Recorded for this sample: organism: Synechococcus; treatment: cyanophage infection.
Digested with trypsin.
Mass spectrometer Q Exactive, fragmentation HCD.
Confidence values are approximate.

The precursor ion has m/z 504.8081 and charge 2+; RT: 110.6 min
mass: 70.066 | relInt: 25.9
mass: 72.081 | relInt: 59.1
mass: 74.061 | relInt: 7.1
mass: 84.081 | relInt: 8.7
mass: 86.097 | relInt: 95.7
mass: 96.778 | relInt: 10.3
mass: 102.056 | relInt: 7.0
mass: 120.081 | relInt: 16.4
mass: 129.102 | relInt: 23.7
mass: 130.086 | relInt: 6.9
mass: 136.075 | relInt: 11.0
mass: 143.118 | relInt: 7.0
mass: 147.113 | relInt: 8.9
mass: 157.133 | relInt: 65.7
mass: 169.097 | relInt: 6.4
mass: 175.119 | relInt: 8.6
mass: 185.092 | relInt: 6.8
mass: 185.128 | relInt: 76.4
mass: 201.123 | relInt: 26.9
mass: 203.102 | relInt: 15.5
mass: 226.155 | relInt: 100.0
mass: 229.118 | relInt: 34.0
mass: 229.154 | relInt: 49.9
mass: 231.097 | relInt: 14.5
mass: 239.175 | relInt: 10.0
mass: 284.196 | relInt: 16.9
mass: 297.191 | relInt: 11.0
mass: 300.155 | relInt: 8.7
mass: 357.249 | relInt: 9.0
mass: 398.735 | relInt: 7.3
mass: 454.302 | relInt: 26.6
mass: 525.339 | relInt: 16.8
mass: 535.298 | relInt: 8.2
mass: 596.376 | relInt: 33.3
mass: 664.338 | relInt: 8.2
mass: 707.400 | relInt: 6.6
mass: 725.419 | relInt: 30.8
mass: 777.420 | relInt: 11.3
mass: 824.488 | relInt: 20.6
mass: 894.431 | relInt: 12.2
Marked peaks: 70.066 is imm. P, 72.081 is imm. V, 84.081 is imm. K-NH3, 86.097 is imm. L/I, 102.056 is imm. E, 157.133 is a2, 169.097 is internal AP, 185.128 is b2, 201.123 is internal VE-CO, 226.155 is internal PK, 229.118 is internal VE, 229.154 is y2, 284.196 is b3, 297.191 is internal APK, 300.155 is internal VEA, 357.249 is y3, 454.302 is y4, 525.339 is y5, 596.376 is y6, 725.419 is y7, 824.488 is y8
Candidates:
1. ALVEAAPKPI: 0.99
Monoisotopic mass: 1007.6015 Da
Precursor mass error: +0.1 ppm
Share of listed intensity explained: 78%
Backbone bonds with an ion: 7 of 9
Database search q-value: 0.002
Order not fixed by the main ion series: A1-L2, P9-I10